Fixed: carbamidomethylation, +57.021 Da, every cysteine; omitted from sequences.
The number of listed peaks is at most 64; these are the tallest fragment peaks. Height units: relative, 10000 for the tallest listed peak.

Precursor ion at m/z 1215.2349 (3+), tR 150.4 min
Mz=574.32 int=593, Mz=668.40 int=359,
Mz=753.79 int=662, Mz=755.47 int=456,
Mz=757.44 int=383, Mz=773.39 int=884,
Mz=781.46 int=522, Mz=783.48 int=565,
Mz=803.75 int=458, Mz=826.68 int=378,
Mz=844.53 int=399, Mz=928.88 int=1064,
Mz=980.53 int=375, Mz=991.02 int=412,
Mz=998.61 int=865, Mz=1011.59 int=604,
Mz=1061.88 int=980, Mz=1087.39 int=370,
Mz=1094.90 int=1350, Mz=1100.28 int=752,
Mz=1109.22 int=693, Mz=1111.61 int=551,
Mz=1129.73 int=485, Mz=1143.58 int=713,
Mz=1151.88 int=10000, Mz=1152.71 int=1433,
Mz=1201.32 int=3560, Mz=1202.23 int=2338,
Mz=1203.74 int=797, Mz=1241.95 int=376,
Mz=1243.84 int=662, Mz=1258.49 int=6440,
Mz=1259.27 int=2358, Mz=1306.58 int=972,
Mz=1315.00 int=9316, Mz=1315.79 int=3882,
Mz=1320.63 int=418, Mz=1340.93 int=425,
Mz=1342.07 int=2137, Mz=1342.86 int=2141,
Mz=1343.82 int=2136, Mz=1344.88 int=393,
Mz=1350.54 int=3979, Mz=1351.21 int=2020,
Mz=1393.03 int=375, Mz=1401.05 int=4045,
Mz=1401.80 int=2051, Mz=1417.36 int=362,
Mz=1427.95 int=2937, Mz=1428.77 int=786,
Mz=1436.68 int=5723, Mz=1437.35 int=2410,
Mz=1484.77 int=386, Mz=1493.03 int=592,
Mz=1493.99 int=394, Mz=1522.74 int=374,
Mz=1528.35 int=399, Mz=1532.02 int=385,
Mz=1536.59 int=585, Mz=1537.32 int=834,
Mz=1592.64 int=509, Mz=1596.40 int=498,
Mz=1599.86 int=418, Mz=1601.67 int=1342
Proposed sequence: NDTIESIATALNVNPAYLMGWVEENDDEVQHR
Confidence in the match: probable, 90%
Chemical formula: C156H239N43O56S
Monoisotopic mass: 3642.6897 Da
Precursor error: -1.9 ppm
Cleavages seen: 11 of 31
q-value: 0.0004
Protein match: HTH cro/C1-type domain-containing protein (NWMN_0266, A0A0H3K604)
Residues: 114-145
Precursor neutral mass: 3642.683 Da
Order taken from the database: N1-I7, P15-Y17, L18-D26, E28-R32
Assignments: 668.40 y5 | 783.48 y6 | 928.88 y15++ | 1094.90 y18++ | 1151.88 y19++ | 1201.32 y20++ | 1258.49 y21++ | 1315.00 y22++ | 1350.54 y23++ | 1401.05 y24++ | 773.39 b7 | 844.53 b8 | 1342.86 b13 | 998.61 b10-H2O | 1111.61 b11-H2O | 1343.82 b13 M+1

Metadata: Sample origin: Staphylococcus aureus subsp. aureus str. Newman. Glass-bead lysis, TCEP reduction, iodoacetamide alkylation, tryptic in-solution digest, C18 ZipTip desalting; nanoLC (20 cm C18, 180 min acetonitrile gradient) on Orbitrap Elite/Velos Pro, full scan at 60,000 resolution, top-20 CID MS/MS in ion trap. Experimental condition: strain: Newman; material: cells; medium: chemically defined medium without methionine; treatment: methionine addition after methionine deprivation; dose: 10 mM methionine; time: 240 min after methionine addition; method: Orbitrap Elite, label-free. Proteins were digested with trypsin. Frag. method: CID. Fragments were measured at unit resolution, so match them within 0.5 m/z.